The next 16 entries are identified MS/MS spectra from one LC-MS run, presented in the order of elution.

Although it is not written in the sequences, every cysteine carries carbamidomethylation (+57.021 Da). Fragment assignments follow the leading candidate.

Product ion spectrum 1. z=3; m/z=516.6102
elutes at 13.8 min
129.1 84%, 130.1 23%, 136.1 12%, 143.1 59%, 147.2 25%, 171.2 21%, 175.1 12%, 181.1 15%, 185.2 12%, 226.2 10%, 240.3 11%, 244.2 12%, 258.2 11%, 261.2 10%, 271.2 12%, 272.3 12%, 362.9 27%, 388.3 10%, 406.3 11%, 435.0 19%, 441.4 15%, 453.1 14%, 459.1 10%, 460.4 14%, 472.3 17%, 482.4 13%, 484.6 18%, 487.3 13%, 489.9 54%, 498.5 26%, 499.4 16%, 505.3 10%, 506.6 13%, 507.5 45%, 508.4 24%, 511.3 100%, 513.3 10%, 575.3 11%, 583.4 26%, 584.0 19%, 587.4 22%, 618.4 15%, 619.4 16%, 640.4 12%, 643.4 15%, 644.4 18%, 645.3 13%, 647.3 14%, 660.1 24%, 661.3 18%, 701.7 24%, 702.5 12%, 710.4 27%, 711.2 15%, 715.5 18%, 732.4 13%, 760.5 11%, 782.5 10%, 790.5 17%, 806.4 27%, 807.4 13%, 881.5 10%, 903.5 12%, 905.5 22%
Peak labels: 147.2: y1 +K; 261.2: y2 +N; 487.3: y4 +PE; 806.4: y6 +YR; 660.1: y11(2+); 710.4: y12(2+) +T; 644.4: b11(2+); 129.1: y1-18; 513.3: b5-17; 244.2: y2-17 or y4(2+); 453.1: y7(2+) or b8(2+); 643.4: y5 or b6; 701.7: b12(2+) or y12-18(2+); 905.5: y7 or b8; 136.1: immonium Y; 807.4: y6 iso1
Best hit: KTGENIVYRPENK
Certainty: 0.99
Competing matches: -
Molecular formula: C67H110N20O22

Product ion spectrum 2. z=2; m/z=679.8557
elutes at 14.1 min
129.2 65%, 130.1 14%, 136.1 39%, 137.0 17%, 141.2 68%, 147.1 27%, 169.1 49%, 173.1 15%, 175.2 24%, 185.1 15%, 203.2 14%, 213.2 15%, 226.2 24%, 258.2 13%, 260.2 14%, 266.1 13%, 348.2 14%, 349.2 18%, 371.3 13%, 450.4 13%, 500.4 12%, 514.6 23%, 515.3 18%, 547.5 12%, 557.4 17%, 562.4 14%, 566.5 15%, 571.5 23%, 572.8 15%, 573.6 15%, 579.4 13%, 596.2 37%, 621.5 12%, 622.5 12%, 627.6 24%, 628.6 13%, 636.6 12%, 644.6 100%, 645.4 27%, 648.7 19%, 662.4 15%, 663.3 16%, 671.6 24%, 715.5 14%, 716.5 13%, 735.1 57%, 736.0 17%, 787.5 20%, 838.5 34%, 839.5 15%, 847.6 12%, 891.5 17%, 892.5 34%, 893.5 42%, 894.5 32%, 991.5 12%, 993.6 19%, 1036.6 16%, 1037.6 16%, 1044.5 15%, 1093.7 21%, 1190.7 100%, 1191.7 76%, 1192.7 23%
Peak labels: 147.1: y1 +K; 260.2: y2 +I; 838.5: y7; 1036.6: y9 +PT; 1093.7: y10 +G; 547.5: y10(2+); 1190.7: y11 +P; 596.2: y11(2+); 644.6: y12(2+) +P; 169.1: b2 +AP; 266.1: b3 +P; 129.2: y1-18; 141.2: a2; 371.3: y3-18 or y6(2+); 839.5: y7 iso1; 1191.7: y11 iso1
Best hit: APPGPTPSHQEIK
Certainty: 0.99
Competing matches: -
Molecular formula: C60H95N17O19

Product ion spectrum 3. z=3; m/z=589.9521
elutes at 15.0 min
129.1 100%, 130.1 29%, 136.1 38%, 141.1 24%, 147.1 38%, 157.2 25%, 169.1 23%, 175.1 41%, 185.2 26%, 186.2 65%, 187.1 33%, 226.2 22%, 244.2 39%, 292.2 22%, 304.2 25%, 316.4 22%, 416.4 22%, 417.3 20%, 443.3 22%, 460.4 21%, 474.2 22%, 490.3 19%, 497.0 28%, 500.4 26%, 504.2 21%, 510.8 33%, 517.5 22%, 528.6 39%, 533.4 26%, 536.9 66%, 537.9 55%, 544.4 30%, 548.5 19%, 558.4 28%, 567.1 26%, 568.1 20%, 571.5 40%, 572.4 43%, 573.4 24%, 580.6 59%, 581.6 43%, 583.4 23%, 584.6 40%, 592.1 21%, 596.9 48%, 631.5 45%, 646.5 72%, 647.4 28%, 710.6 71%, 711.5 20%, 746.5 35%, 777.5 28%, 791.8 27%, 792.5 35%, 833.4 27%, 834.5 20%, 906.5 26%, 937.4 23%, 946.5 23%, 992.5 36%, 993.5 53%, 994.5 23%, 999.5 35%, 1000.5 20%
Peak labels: 175.1: y1 +R; 416.4: y3 +LK; 544.4: y4 +Q; 631.5: y5 +S; 316.4: y5(2+); 746.5: y6 +D; 906.5: y7 +C; 510.8: y8(2+) +N; 596.9: y10(2+) +GD; 646.5: y11(2+) +V; 710.6: y12(2+) +K; 474.2: y12(3+); 528.6: y13(3+) +Y; 186.2: b2 +AN; 157.2: y1-18; 169.1: b2-17; 460.4: b4-17; 558.4: b5-18; 136.1: immonium Y
Best hit: ANYKVGDNCDSQLKR
Certainty: 0.99
Competing matches: -
Molecular formula: C72H118N24O26S

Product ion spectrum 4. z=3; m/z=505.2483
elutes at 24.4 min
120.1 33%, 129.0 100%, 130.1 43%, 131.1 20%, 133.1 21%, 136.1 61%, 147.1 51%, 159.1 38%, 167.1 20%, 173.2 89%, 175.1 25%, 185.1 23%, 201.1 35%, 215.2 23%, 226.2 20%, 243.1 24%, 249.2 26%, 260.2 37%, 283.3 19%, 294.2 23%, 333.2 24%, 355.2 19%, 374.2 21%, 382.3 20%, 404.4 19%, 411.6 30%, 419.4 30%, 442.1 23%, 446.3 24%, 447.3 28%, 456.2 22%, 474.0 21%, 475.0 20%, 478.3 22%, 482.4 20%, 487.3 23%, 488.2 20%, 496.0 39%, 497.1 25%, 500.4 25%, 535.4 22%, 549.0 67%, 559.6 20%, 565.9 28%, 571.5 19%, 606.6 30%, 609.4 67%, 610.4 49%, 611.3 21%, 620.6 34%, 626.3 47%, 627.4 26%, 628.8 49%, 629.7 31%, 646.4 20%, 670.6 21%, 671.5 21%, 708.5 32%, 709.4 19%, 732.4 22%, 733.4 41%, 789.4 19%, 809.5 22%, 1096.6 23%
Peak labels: 147.1: y1 +K; 260.2: y2 +L; 446.3: y4 +GE; 559.6: y5 +L; 646.4: y6 +S; 500.4: y9(2+) +SHE; 1096.6: y10 +P; 549.0: y10(2+); 628.8: y11(2+) +C; 159.1: b2 +TG; 478.3: b9(2+); 129.0: y1-18; 243.1: y2-17
Best hit: TGVCPSHESLGELK
Certainty: 0.99
Competing matches: -
Molecular formula: C63H104N18O23S

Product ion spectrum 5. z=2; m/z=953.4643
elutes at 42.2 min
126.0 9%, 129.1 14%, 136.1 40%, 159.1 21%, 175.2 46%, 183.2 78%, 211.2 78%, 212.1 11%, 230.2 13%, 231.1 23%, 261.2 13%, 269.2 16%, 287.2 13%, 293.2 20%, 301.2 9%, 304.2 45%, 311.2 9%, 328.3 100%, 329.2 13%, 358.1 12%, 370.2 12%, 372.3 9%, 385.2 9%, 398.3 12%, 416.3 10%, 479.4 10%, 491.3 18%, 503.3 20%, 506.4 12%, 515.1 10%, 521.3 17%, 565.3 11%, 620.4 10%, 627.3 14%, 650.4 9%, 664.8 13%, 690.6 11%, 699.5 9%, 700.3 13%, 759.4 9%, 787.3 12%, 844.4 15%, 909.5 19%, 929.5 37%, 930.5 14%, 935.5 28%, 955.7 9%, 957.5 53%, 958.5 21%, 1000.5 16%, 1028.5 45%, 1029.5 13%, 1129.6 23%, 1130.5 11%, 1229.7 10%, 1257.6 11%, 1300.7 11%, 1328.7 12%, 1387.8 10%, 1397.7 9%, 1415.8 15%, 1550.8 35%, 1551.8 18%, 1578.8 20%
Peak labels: 231.1: y2 +LV; 328.3: y3 +P; 491.3: y4 +Y; 385.2: b3 +NRN; 627.3: b5 +NQ; 787.3: b6 +C; 844.4: b7 +G; 957.5: b8 +I; 479.4: b8(2+); 1028.5: b9 +A; 1129.6: b10 +T; 565.3: b10(2+); 1257.6: b11 +Q; 1328.7: b12 +A; 664.8: b12(2+); 1415.8: b13 +S; 1578.8: b14 +Y; 311.2: y3-17; 1397.7: b13-18; 929.5: a8; 1000.5: a9; 1300.7: a12; 759.4: a6 or y7-18; 136.1: immonium Y; 958.5: b8 iso1; 1029.5: b9 iso1; 1130.5: b10 iso1
Best hit: NRNNQCGIATQASYPLV
Certainty: 0.99
Competing matches: -
Molecular formula: C79H128N26O27S

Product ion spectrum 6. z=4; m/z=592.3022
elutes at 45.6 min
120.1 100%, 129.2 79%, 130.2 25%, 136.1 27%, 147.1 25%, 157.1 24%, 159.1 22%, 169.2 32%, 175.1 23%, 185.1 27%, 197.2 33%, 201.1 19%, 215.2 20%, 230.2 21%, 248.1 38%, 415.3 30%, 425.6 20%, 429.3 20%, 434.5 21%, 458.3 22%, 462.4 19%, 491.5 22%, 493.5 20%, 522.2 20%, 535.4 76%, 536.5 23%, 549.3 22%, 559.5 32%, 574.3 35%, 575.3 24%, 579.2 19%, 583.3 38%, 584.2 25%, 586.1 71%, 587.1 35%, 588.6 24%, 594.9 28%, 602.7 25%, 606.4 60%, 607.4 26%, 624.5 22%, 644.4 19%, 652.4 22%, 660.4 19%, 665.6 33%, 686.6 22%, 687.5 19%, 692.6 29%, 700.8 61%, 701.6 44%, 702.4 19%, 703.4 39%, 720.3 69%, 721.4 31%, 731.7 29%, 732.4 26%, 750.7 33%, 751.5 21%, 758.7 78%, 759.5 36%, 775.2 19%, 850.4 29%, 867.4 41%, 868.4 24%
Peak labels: 147.1: y1 +K; 248.1: y2 +T; 535.4: y5 +GDD; 606.4: y6 +A; 720.3: y7 +N; 867.4: y8 +F; 185.1: b2 +SP; 415.3: b4 +DD; 700.8: b13(2+); 750.7: b14(2+) +V; 129.2: y1-18; 230.2: y2-18; 850.4: y8-17; 157.1: a2; 120.1: immonium F; 136.1: immonium Y; 536.5: y5 iso1; 607.4: y6 iso1; 721.4: y7 iso1; 868.4: y8 iso1
Best hit: SPDDYKGITKVPVVFNAGDDTK
Certainty: 0.90
Competing matches: -
Molecular formula: C105H164N26O36

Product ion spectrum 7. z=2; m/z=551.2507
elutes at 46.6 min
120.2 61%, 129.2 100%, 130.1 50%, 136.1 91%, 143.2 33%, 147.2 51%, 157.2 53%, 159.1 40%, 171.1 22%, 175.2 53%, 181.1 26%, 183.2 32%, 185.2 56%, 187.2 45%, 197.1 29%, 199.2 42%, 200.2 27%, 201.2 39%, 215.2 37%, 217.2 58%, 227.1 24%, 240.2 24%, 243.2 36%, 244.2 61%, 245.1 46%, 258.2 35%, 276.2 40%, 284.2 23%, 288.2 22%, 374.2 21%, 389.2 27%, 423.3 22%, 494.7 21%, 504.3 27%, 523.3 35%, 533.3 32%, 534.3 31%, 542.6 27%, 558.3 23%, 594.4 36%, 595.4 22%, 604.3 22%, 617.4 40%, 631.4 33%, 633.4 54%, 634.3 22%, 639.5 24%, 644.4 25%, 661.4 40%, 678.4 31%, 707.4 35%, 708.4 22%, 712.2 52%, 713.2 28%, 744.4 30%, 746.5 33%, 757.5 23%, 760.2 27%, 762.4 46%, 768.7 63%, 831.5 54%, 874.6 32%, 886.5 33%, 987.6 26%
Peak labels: 147.2: y1 +K; 276.2: y2 +E; 389.2: y3 +I; 633.4: y5 +DE; 762.4: y6 +E; 227.1: b2 +(pyro)-QD; 129.2: y1-18; 744.4: y6-18; 199.2: a2; 542.6: parent-18(2+); 634.3: y5 iso1
Best hit: (pyro)-QDLEDEIEK
Certainty: 0.90
Competing matches: -
Molecular formula: C46H72N10O21

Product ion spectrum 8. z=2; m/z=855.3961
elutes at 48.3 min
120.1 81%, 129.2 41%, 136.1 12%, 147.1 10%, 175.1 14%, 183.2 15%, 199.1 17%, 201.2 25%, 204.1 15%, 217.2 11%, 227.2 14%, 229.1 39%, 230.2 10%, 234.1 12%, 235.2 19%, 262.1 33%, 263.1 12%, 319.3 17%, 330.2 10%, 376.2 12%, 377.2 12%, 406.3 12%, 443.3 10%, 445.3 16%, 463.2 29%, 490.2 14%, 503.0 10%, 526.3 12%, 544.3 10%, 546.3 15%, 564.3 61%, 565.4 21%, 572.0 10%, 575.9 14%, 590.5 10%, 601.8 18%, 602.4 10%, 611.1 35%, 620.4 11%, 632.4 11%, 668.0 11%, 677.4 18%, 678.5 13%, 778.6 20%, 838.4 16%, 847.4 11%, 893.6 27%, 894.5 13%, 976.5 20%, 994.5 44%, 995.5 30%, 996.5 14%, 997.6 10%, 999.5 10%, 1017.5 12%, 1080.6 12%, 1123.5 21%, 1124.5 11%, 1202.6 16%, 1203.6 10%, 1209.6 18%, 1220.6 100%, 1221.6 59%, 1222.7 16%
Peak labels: 147.1: y1 +K; 204.1: y2 +G; 319.3: y3 +D; 406.3: y4 +S; 463.2: y5 +G; 564.3: y6 +T; 677.4: y7 +I; 778.6: y8 +T; 893.6: y9 +D; 994.5: y10 +T; 1123.5: y11 +E; 1220.6: y12 +P; 611.1: y12(2+); 668.0: y13(2+) +N; 229.1: b2 +LD; 376.2: b3 +F; 490.2: b4 +N; 129.2: y1-18; 546.3: y6-18; 976.5: y10-18; 1202.6: y12-18; 201.2: a2; 120.1: immonium F; 565.4: y6 iso1; 894.5: y9 iso1; 995.5: y10 iso1; 1124.5: y11 iso1; 1221.6: y12 iso1
Best hit: LDFNPETDTITGSDGK
Certainty: 0.99
Competing matches: -
Molecular formula: C72H112N18O30

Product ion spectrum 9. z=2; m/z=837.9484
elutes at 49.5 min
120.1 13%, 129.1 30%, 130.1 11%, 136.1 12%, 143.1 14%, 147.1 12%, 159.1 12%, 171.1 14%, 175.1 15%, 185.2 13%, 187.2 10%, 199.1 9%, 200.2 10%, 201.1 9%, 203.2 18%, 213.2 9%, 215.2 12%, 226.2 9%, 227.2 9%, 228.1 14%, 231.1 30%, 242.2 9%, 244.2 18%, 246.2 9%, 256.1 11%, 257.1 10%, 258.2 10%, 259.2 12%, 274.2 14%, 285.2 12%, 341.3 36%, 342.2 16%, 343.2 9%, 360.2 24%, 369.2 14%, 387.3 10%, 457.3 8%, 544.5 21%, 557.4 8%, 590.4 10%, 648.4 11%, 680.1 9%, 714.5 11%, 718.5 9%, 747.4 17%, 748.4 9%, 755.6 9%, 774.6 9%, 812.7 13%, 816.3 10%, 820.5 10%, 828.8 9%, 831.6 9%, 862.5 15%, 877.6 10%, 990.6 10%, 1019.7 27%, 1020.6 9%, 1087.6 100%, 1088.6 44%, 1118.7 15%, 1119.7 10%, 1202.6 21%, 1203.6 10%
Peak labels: 147.1: y1 +K; 590.4: y5; 718.5: y6 +K; 831.6: y7 +L; 1019.7: y9 +ST; 1118.7: y10 +V; 171.1: b2 +GL; 557.4: b5 +EEQ; 129.1: y1-18; 457.3: y4-18; 143.1: a2; 1020.6: y9 iso1; 1119.7: y10 iso1
Best hit: GLEEQVSTLKDQLSK
Certainty: 0.90
Competing matches: -
Molecular formula: C71H123N19O27

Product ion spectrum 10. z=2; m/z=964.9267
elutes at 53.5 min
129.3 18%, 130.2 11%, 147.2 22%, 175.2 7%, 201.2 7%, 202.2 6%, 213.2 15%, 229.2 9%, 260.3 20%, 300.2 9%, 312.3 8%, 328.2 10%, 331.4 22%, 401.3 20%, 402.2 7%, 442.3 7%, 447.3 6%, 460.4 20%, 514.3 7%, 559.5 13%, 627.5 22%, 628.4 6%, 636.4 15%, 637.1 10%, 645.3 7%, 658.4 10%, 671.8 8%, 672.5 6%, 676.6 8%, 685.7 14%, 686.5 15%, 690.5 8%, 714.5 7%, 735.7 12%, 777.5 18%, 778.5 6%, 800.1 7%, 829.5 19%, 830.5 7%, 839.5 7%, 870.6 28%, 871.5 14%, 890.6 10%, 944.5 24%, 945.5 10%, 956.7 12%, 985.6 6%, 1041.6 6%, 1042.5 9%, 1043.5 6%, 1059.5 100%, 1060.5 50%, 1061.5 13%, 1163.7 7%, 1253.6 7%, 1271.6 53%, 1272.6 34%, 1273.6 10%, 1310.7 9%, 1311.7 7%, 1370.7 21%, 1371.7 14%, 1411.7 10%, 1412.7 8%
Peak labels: 175.2: y1 +R; 839.5: y6; 627.5: y10(2+); 1310.7: y11 +G; 1411.7: y12 +T; 401.3: b4-18; 658.4: y5-18 or b7-18; 1311.7: y11 iso1; 1412.7: y12 iso1
Best hit: NSGCVTGGDEIYLLCDR
Certainty: 0.90
Competing matches: -
Molecular formula: C78H125N23O30S2

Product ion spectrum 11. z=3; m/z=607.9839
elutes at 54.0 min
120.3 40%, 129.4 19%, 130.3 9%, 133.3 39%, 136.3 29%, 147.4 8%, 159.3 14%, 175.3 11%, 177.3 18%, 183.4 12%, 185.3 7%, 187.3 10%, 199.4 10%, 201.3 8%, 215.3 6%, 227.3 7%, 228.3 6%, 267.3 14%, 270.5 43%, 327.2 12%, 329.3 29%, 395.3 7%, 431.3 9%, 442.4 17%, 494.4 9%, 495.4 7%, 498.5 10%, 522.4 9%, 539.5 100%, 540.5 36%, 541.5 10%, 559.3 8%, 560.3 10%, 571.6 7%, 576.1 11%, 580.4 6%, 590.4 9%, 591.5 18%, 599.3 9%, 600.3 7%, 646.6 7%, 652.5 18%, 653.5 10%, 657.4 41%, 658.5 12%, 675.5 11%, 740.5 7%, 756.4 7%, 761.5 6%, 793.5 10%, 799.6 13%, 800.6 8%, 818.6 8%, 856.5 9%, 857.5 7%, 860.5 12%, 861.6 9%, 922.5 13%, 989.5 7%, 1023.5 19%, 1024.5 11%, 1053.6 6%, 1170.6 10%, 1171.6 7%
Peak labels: 175.3: y1 +R; 329.3: y3 +GP; 442.4: y4 +L; 539.5: y5 +P; 270.5: y5(2+); 652.5: y6 +L; 799.6: y7 +F; 818.6: y14(2+); 187.3: b2 +VS; 431.3: b4 +DE; 559.3: b5 +K; 860.5: b8 +VDS; 1023.5: b9 +Y; 1170.6: b10 +F; 522.4: y5-17; 756.4: b7-17; 159.3: a2; 120.3: immonium F; 136.3: immonium Y; 540.5: y5 iso1; 653.5: y6 iso1; 800.6: y7 iso1; 861.6: b8 iso1; 1024.5: b9 iso1; 1171.6: b10 iso1
Best hit: VSDEKVDSYFLPLGPR
Certainty: 0.99
Competing matches: -
Molecular formula: C83H128N20O26

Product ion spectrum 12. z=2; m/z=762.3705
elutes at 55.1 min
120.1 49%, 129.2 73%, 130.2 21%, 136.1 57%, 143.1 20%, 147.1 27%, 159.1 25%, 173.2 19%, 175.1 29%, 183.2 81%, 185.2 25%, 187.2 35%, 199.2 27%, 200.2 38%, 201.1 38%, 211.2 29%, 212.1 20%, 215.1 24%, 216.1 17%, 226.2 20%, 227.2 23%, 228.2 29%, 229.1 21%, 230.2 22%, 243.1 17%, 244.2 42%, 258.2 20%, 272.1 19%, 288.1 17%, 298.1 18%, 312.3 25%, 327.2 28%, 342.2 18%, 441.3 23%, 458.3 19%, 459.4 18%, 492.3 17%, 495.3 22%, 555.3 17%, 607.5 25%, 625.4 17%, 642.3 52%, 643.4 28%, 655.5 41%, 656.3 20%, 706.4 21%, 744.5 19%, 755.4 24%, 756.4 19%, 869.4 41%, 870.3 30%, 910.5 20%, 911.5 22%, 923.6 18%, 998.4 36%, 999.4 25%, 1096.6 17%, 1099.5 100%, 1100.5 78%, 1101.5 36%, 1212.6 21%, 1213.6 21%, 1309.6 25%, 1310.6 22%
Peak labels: 175.1: y1 +R; 495.3: y3 +CC; 642.3: y4 +F; 755.4: y5 +I; 869.4: y6 +N; 998.4: y7 +E; 1099.5: y8 +T; 1212.6: y9 +I; 1309.6: y10 +P; 215.1: b2 +LT; 312.3: b3 +P; 625.4: y4-17; 187.2: a2; 655.5: y10(2+) or b6; 120.1: immonium F; 643.4: y4 iso1; 999.4: y7 iso1; 1100.5: y8 iso1; 1310.6: y10 iso1
Best hit: LTPITENIFCCR
Certainty: 0.99
Competing matches: -
Molecular formula: C65H106N18O20S2

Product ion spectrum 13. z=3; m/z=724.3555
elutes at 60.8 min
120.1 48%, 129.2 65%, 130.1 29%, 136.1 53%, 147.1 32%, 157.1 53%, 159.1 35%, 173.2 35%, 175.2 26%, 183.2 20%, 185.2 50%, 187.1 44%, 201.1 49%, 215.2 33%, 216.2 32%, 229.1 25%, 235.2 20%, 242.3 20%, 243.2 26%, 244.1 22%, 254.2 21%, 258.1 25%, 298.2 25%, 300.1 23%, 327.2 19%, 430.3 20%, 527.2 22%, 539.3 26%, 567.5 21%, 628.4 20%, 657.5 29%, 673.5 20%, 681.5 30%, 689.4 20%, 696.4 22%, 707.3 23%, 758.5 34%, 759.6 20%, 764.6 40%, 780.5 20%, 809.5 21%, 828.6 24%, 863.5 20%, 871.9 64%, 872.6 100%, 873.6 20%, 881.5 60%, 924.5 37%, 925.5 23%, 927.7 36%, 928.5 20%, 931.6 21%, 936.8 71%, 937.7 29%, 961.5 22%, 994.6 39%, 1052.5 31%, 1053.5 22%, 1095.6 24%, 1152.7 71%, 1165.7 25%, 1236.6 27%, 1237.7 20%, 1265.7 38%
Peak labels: 147.1: y1 +K; 809.5: y6; 924.5: y7 +D; 1052.5: y8 +K; 1165.7: y9 +I; 1236.6: y10 +A; 764.6: y12(2+) +YQ; 828.6: y13(2+) +Q; 871.9: y14(2+) +S; 936.8: y15(2+) +E; 187.1: b2 +AD; 300.1: b3 +L; 129.2: y1-18; 242.3: y2-18; 243.2: y2-17; 159.1: a2; 136.1: immonium Y; 925.5: y7 iso1; 1053.5: y8 iso1; 1237.7: y10 iso1
Best hit: ADLESQYQAIKDEYEQLK
Certainty: 0.99
Competing matches: -
Molecular formula: C95H147N23O35

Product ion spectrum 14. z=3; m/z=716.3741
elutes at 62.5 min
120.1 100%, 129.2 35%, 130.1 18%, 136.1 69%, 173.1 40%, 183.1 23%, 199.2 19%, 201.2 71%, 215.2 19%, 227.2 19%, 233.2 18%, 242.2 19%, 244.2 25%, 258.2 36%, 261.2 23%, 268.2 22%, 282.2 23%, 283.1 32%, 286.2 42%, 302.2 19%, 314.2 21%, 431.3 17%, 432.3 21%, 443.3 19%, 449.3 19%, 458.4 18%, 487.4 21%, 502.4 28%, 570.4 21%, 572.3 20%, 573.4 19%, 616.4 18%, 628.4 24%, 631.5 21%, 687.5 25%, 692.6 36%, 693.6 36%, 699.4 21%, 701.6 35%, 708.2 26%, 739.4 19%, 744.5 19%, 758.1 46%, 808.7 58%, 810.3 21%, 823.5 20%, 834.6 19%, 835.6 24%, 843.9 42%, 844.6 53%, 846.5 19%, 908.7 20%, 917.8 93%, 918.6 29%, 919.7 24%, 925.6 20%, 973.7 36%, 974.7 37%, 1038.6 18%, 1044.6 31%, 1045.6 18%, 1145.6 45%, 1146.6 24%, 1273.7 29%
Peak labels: 431.3: y3 +QRK; 502.4: y4 +A; 631.5: y5 +E; 744.5: y6 +L; 973.7: y8 +ND; 487.4: y8(2+); 1044.6: y9 +A; 1145.6: y10 +T; 1273.7: y11 +Q; 701.6: y12(2+) +Q; 758.1: y13(2+) +L; 808.7: y14(2+) +T; 843.9: y15(2+) +A; 917.8: y16(2+) +F; 201.2: b2 +EA; 314.2: b3 +I; 823.5: b15(2+); 129.2: y1-18; 628.4: y11-18(2+); 183.1: b2-18; 443.3: b4-18; 693.6: b13-18(2+); 173.1: a2; 286.2: a3; 120.1: immonium F; 1045.6: y9 iso1; 1146.6: y10 iso1
Best hit: EAIFATLQQTANDLEAQRK
Certainty: 0.99
Competing matches: -
Molecular formula: C92H151N27O32

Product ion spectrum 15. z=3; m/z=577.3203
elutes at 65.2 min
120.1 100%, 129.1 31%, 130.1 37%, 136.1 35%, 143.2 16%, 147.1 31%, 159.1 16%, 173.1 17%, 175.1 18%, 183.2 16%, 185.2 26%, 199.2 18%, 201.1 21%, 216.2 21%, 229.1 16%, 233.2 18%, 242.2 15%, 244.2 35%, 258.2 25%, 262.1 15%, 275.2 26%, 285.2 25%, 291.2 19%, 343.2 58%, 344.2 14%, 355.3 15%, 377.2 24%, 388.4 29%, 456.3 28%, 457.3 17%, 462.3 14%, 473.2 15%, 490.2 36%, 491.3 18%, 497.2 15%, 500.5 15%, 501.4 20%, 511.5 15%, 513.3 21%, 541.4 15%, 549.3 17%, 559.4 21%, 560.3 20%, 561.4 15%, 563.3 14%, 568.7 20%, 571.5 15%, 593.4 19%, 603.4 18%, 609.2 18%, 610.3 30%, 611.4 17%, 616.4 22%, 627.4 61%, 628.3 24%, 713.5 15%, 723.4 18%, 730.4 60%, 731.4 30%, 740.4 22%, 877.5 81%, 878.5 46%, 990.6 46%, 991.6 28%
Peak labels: 147.1: y1 +K; 275.2: y2 +Q; 388.4: y3 +I; 501.4: y4 +I; 616.4: y5 +D; 730.4: y6 +N; 877.5: y7 +F; 990.6: y8 +I; 244.2: b2 +NE; 343.2: b3 +V; 456.3: b4 +I; 627.4: b6 +NG; 740.4: b7 +I; 129.1: y1-18; 130.1: y1-17; 258.2: y2-17; 610.3: b6-17; 216.2: a2; 571.5: parent-18(3+); 120.1: immonium F; 628.3: b6 iso1; 731.4: y6 iso1; 878.5: y7 iso1; 991.6: y8 iso1
Best hit: NEVINGIIFNDIIQK
Certainty: 0.99
Competing matches: -
Molecular formula: C78H128N20O24

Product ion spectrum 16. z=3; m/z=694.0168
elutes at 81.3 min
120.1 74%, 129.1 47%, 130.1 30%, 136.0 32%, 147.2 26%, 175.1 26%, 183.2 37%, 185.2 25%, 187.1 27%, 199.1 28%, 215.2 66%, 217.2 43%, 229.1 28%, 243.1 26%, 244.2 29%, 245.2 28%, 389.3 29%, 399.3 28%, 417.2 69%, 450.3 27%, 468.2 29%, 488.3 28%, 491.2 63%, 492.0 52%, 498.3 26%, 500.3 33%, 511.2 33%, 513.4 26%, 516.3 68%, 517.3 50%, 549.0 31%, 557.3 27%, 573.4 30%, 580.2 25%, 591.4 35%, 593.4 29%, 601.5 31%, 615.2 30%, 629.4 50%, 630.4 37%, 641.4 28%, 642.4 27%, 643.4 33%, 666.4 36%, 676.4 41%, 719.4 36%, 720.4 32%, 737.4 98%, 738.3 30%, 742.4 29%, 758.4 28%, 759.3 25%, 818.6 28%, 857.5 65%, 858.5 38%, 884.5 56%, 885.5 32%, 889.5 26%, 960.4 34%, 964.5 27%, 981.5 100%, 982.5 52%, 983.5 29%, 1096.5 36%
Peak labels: 147.2: y1 +K; 389.3: y3 +NQ; 517.3: y4 +Q; 737.4: y6 +GY; 884.5: y7 +F; 981.5: y8 +P; 491.2: y8(2+); 1096.5: y9 +D; 549.0: y9(2+); 243.1: b2 +EL; 199.1: b4(2+) +PG; 758.4: b7 +FDV; 129.1: y1-18; 719.4: y6-18; 964.5: y8-17; 641.4: b6-18; 215.2: a2; 120.1: immonium F; 136.0: immonium Y; 738.3: y6 iso1; 885.5: y7 iso1; 982.5: y8 iso1
Best hit: ELPGFDVILDPFGYQNQK
Certainty: 0.99
Competing matches: -
Molecular formula: C97H142N22O29

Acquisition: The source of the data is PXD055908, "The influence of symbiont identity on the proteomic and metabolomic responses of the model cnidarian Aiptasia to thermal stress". The sample was taken from Exaiptasia diaphana. The study asks how the identity of the dinoflagellate symbiont (native Breviolum minutum versus non-native Symbiodinium microadriaticum or Durusdinium trenchii) shapes the host proteome and metabolome response of the anemone Aiptasia to heat stress. Inoculated anemones were kept at control temperature or ramped to 32 °C, with 5 replicate jars per symbiont and temperature, and the host fraction was analysed. Sample conditions: material: host tissue fraction (symbionts removed). The peptides result from digestion with trypsin. The mass spectrometer used was Orbitrap Fusion Lumos, with HCD as the fragmentation method. Fragment masses are of low resolution, good to about 0.5 m/z.